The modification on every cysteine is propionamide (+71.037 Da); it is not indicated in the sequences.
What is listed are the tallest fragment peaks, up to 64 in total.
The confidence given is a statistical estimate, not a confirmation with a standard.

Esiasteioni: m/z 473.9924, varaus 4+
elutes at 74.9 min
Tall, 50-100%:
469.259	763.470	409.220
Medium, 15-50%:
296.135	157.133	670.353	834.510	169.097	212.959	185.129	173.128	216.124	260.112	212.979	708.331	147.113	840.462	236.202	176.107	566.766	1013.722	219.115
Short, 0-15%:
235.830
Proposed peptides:
1. ASHLPSDFTPAVHASLDK (fairly high, 90%)
Modifications: none; Formula: C84H129N23O27; Calculated monoisotopic mass: 1891.9428 Da; Precursor error: -1.2 ppm; Backbone bonds with an ion: 7 of 17; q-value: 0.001; Measured neutral mass: 1891.940 Da; Peptide ends: one end was not made by the enzyme; Order not fixed by the main ion series: A1-H3, P5-D7, F8-T9, A11-V12, H13-D17
Labelled peaks: 147.113 is y1 | 169.097 is internal PA | 296.135 is b3 | 409.220 is b4 | 469.259 is y9++ | 670.353 is y6 | 708.331 is b7 | 840.462 is y8

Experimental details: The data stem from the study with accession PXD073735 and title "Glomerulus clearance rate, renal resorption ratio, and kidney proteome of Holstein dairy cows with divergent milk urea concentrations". The analysed material came from Bos taurus. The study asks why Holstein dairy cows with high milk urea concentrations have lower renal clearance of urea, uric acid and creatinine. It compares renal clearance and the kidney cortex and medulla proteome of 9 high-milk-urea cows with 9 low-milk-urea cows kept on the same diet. Experimental condition: strain: German Holstein; material: kidney cortex and medulla; medium: total mixed ration, 15% crude protein. Proteins were cut into peptides with trypsin. Acquisition instrument: Q Exactive HF.